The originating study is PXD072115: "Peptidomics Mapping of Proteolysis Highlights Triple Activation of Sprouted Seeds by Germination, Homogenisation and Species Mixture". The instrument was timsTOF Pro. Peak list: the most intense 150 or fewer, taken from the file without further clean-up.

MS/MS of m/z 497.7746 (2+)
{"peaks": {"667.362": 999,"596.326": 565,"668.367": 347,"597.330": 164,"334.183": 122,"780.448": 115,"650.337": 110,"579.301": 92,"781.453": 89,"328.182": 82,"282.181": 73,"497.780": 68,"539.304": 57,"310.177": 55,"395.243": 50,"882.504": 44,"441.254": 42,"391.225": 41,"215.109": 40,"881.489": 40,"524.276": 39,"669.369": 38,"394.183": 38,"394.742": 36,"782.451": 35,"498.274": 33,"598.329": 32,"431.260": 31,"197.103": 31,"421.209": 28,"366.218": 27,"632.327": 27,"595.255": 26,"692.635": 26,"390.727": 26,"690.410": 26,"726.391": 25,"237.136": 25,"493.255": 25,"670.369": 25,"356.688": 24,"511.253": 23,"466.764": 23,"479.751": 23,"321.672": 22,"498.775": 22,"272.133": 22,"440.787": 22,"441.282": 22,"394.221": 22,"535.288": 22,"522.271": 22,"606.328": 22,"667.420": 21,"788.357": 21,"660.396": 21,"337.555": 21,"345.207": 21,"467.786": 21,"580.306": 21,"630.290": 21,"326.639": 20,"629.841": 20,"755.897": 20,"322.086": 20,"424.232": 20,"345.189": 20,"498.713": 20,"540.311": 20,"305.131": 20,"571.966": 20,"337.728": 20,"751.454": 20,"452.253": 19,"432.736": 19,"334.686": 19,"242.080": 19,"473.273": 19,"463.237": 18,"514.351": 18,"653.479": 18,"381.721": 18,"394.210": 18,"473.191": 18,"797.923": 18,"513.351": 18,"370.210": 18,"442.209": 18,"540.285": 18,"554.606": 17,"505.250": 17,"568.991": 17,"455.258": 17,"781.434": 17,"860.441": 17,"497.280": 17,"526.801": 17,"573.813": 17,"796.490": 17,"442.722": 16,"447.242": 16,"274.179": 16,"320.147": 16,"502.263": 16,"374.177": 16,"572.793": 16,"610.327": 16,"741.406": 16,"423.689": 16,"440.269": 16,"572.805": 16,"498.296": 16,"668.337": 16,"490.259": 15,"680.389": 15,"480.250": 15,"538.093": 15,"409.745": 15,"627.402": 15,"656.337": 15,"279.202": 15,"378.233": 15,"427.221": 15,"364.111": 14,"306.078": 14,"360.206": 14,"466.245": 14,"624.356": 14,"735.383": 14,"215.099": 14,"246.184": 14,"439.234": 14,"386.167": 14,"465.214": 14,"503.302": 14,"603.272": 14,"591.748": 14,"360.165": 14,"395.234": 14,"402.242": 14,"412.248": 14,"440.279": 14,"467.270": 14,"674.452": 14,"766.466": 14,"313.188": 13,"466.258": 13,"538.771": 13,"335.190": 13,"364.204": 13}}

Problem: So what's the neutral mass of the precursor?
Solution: 993.535 Da [(m/z − 1.00728) × 2].

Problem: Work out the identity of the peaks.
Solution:
ion	m/z
b2	215.099
internal HV	237.136
b3-H2O	310.177
b3	328.182
y6++	334.183
y6++ 13C	334.686
y6++ 13C2	335.190
internal IAGQ	370.210
y7++	390.727
internal AGQH	394.183
y3-NH3	394.221
y8-NH3++	432.736
y8++	441.254
y4-NH3	522.271
y4	539.304
y4 13C	540.311
y5-NH3	579.301
y5-NH3 13C	580.306
y5	596.326
y5 13C	597.330
y5 13C2	598.329
y6-NH3	650.337
y6	667.362
y6 13C	668.367
y6 13C2	669.369
y6 13C3	670.369
y7	780.448
y7 13C	781.453
y7 13C2	782.451
y8	881.489

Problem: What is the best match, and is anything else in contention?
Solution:
1) [Acetyl]-ATIAGQHVR, 98%